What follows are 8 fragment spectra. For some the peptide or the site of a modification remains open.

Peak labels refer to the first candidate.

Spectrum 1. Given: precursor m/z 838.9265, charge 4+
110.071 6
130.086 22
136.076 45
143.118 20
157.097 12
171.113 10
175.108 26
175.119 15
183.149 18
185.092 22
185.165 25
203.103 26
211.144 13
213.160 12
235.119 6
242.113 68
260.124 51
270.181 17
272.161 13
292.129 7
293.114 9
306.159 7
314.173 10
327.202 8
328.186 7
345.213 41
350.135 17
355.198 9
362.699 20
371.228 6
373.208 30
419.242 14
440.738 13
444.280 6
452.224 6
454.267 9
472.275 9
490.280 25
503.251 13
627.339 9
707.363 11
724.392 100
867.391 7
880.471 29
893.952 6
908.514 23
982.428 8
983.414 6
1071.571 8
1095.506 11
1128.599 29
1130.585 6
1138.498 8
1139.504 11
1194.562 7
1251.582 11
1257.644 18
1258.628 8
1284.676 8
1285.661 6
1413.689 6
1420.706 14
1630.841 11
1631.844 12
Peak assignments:
175.119 y1 +R
306.159 y2 +M
419.242 y3 +I
490.280 y4 +A
627.339 y5 +H
314.173 y5 2+
724.392 y6 +P
362.699 y6 2+
908.514 y8 +AL
1071.571 y9 +Y
1128.599 y10 +G
1257.644 y11 +E
1420.706 y12 +Y
1630.841 y14 +PI
1258.628 b24 2+
707.363 y6-NH3
242.113 int TTG-H2O
260.124 int TTG
270.181 int GIV
272.161 int TGI
292.129 int GYA
328.186 int VLD
350.135 int YEG
371.228 int TGIV
373.208 int TTGI
452.224 int VTHN
503.251 int PIYE
110.071 Imm-H
136.076 Imm-Y
1631.844 y14 isotope
Assignment: RTTGIVLDSGDGVTHNVPIYEGYALPHAIMR
How sure: 90%
Competing matches: none close
Elemental formula: C148H234N42O45S; Monoisotopic mass: 3351.7034 Da; Stretches of unproven order: R1-V17, P18-I19

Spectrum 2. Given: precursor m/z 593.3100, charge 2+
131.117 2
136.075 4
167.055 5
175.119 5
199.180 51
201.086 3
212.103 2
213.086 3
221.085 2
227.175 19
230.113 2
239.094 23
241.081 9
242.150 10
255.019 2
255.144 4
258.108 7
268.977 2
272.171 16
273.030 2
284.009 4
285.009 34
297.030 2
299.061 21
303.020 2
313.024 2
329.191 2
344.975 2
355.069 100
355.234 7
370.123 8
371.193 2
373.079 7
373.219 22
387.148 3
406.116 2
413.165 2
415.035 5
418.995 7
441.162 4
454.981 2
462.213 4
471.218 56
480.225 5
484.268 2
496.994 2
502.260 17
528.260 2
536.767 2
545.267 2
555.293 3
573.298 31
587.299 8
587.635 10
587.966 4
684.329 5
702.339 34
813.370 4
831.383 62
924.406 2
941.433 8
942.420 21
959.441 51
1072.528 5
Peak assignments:
175.119 y1 +R
272.171 y2 +P
373.219 y3 +T
502.260 y4 +E
573.298 y5 +A
702.339 y6 +E
831.383 y7 +E
959.441 y8 +Q
480.225 y8 2+
1072.528 y9 +L
536.767 y9 2+
227.175 b2 +LL
355.234 b3 +Q
255.144 y2-NH3
555.293 y5-H2O
684.329 y6-H2O
813.370 y7-H2O
941.433 y8-H2O
942.420 y8-NH3
471.218 y8-H2O 2+
199.180 a2
201.086 int EA
230.113 int QE-CO
242.150 int LQ
258.108 int QE
371.193 int LQE
387.148 int QEE
Assignment: LLQEEAETPR
How sure: 99%
Competing matches: none close
Elemental formula: C50H84N14O19; Monoisotopic mass: 1184.6037 Da; Protein: AP-1 complex subunit sigma-2 (AP1S2, P56377); Stretches of unproven order: none

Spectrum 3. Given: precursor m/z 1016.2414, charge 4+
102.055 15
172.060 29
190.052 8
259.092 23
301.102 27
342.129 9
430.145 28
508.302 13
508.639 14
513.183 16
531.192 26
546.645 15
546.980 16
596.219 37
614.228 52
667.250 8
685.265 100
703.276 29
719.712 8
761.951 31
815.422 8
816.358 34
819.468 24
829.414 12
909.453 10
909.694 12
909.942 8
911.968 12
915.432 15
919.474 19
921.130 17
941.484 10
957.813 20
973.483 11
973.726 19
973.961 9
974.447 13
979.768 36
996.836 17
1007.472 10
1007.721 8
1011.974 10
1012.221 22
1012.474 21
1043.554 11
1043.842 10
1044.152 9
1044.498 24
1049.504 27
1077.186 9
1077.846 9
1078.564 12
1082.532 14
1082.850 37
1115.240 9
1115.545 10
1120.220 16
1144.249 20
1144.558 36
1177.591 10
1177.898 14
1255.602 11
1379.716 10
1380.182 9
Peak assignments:
761.951 y14 2+
508.302 y14 3+
819.468 y15 2+ +D
546.645 y15 3+
1078.564 y21 2+
815.422 y23 3+ +C(cam)K
1379.716 y27 2+
1144.249 y33 3+
172.060 b1 +(ac)-E
301.102 b2 +E
430.145 b3 +E
531.192 b4 +T
703.276 b6 +TA
816.358 b7 +L
915.432 b8 +V
513.183 b4-H2O
614.228 b5-H2O
685.265 b6-H2O
1011.974 precursor-NH3 4+
259.092 int EE
102.055 Imm-E
508.639 y14 3+ isotope
546.980 y15 3+ isotope
1012.221 precursor-NH3 4+ isotope
1012.474 precursor-NH3 4+ 2nd isotope
Assignment: (ac)-EEETTALVC(cam)DNGSGLC(cam)KAGFAGDDAPRAVFPSIVGRPR
How sure: 90%
Competing matches: none close
Elemental formula: C172H273N51O59S2; Monoisotopic mass: 4060.9371 Da; Protein: Actin, gamma-enteric smooth muscle (ACTG2, P63267); Stretches of unproven order: C9-N11, G12-L15, C16-K17, A18-D23, A25-R38

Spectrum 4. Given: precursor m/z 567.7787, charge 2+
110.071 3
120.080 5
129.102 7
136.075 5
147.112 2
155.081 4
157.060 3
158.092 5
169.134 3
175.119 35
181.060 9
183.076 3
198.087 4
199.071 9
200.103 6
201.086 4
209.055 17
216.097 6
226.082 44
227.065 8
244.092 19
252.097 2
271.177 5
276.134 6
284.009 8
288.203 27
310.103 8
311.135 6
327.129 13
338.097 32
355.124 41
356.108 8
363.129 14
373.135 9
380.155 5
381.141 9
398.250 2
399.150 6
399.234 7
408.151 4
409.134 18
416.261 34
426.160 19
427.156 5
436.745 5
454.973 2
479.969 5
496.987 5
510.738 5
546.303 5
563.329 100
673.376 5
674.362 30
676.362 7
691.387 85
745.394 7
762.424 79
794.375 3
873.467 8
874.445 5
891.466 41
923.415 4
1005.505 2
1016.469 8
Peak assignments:
175.119 y1 +R
288.203 y2 +I
416.261 y3 +Q
563.329 y4 +F
691.387 y5 +Q
762.424 y6 +A
891.466 y7 +E
1005.505 y8 +N
244.092 b2 +EN
373.135 b3 +E
158.092 y1-NH3
271.177 y2-NH3
398.250 y3-H2O
399.234 y3-NH3
546.303 y4-NH3
674.362 y5-NH3
745.394 y6-NH3
874.445 y7-NH3
226.082 b2-H2O
227.065 b2-NH3
355.124 b3-H2O
356.108 b3-NH3
426.160 b4-H2O
216.097 a2
183.076 int EA-H2O
200.103 int AQ
201.086 int EA
276.134 int QF
120.080 Imm-F
Assignment: ENEAQFQIR
How sure: 99%
Competing matches: none close
Elemental formula: C48H75N15O17; Monoisotopic mass: 1133.5465 Da; Protein: AP-1 complex subunit beta-1 (AP1B1, Q10567); Stretches of unproven order: none

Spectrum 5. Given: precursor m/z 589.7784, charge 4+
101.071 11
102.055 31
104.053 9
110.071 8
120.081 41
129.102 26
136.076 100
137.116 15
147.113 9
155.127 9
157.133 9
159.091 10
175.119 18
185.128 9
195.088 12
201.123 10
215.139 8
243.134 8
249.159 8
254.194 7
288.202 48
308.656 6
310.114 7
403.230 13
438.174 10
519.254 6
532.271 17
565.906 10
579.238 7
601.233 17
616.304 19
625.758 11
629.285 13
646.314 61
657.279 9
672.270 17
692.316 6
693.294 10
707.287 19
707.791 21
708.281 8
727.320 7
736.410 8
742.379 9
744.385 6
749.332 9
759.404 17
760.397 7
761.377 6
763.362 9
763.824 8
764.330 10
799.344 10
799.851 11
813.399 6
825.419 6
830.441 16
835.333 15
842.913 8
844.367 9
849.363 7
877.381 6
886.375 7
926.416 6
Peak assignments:
175.119 y1 +R
288.202 y2 +L
403.230 y3 +D
532.271 y4 +E
646.314 y5 +N
759.404 y6 +L
830.441 y7 +A
761.377 y13 2+
842.913 y14 2+ +Y
195.088 b2 +GH
310.114 b3 +D
438.174 b4 +Q
601.233 b5 +Y
672.270 b6 +A
835.333 b7 +Y
625.758 b11 2+
707.287 b12 2+ +Y
763.824 b13 2+ +I
799.344 b14 2+ +A
629.285 y5-NH3
742.379 y6-NH3
813.399 y7-NH3
157.133 int IA-CO
185.128 int IA
101.071 Imm-Q
102.055 Imm-E
110.071 Imm-H
136.076 Imm-Y
707.791 b12 2+ isotope
764.330 b13 2+ isotope
799.851 b14 2+ isotope
Assignment: GHDQYAYDGKDYIALNEDLR
How sure: 50%
Competing matches: GHN(deam)QYAYDGKDYIALNEDLR 35%

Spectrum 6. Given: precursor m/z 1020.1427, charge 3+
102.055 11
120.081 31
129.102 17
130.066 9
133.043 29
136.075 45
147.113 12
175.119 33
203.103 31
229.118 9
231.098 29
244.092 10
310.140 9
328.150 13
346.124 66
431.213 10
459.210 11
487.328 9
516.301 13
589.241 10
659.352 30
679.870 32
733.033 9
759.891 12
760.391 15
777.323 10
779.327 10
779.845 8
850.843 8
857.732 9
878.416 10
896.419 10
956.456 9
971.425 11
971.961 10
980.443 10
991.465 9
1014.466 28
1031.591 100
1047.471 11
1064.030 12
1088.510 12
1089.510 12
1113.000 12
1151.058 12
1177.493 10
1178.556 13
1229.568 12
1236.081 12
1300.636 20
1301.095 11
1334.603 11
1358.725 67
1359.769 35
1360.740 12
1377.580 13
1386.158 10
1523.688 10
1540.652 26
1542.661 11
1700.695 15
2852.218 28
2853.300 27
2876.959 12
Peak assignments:
147.113 y1 +K
487.328 y4 +INI
1031.591 y9
516.301 y9 2+
1358.725 y12 +PTE
679.870 y12 2+
759.891 y13 2+ +C(cam)
1178.556 y20 2+
1236.081 y21 2+ +D
231.098 b2 +TE
346.124 b3 +D
459.210 b4 +L
1177.493 b10
589.241 b10 2+
1377.580 b12 +VT
1540.652 b13 +Y
1700.695 b14 +C(cam)
850.843 b14 2+
129.102 y1-H2O
1334.603 b23-NH3 2+
203.103 a2
431.213 a4
1014.466 precursor-NH3 3+
229.118 int DL
310.140 int PTE-H2O
328.150 int PTE
102.055 Imm-E
133.043 Imm-C(cam)
136.075 Imm-Y
760.391 y13 2+ isotope
Assignment: TEDLEDGTC(cam)RVTYC(cam)PTEPGNYIINIK
How sure: 90%
Competing matches: none close
Elemental formula: C130H204N34O47S2; Monoisotopic mass: 3057.4060 Da; Protein: Filamin-A (FLNA, P21333); Stretches of unproven order: T1-E2, G7-R10, V11-T12, P15-E17, P18-I22, I23-I25

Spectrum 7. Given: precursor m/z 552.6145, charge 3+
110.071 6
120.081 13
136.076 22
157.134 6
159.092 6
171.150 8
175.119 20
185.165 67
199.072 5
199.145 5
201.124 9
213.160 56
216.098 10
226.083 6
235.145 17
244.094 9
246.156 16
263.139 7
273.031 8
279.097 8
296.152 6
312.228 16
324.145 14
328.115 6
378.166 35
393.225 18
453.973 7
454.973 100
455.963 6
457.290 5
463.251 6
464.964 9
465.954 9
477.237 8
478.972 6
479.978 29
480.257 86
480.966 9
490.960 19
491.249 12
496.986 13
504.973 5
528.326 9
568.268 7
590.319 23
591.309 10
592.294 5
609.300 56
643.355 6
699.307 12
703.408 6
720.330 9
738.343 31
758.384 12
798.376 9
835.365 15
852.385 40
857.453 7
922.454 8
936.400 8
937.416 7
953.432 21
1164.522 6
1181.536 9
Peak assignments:
175.119 y1 +R
246.156 y2 +A
393.225 y3 +F
480.257 y4 +S
609.300 y5 +E
738.343 y6 +E
852.385 y7 +N
953.432 y8 +T
1181.536 y10 +DI
213.160 b2 +IV
312.228 b3 +V
590.319 b5 +YD
703.408 b6 +I
296.152 y5-H2O 2+
720.330 y6-H2O
835.365 y7-NH3
936.400 y8-NH3
1164.522 y10-NH3
185.165 a2
171.150 int VV-CO
199.145 int VV
216.098 int TN
226.083 int NE-H2O
235.145 int VY-CO
244.094 int NE
263.139 int VY
279.097 int YD
378.166 int VYD
477.237 int VVYD
491.249 int VYDI
120.081 Imm-F
136.076 Imm-Y
Assignment: IVVYDITNEESFAR
How sure: 99%
Competing matches: none close
Elemental formula: C74H114N18O25; Monoisotopic mass: 1654.8203 Da; Protein: Ras-related protein Rab-5A (RAB5A, P20339); Stretches of unproven order: I1-V2

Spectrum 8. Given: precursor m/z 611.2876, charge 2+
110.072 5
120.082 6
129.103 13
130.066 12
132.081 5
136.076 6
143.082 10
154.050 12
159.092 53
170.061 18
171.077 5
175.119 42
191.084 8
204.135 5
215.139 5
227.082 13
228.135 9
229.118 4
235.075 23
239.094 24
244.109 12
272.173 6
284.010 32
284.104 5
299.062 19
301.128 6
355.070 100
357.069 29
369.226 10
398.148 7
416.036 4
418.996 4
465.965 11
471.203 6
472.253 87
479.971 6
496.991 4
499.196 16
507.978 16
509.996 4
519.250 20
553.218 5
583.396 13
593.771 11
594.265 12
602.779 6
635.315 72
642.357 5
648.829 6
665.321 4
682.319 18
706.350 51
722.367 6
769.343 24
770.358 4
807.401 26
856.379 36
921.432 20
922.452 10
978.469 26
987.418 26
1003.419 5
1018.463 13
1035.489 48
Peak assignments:
175.119 y1 +R
472.253 y4 +PAE
635.315 y5 +Y
706.350 y6 +A
807.401 y7 +T
978.469 y9 +GN
1035.489 y10 +G
244.109 b2 +WG
301.128 b3 +G
1018.463 y10-NH3
398.148 b4-NH3
499.196 b5-NH3
602.779 precursor-NH3 2+
136.076 Imm-Y
159.092 Imm-W
Assignment: WGGNTAYPAER
How sure: 99%
Competing matches: none close
Elemental formula: C54H76N16O17; Monoisotopic mass: 1220.5574 Da; Protein: Beta-crystallin A4 (CRYBA4, P53673); Stretches of unproven order: P8-E10

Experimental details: Origin (species): Homo sapiens. Fragmentation = HCD.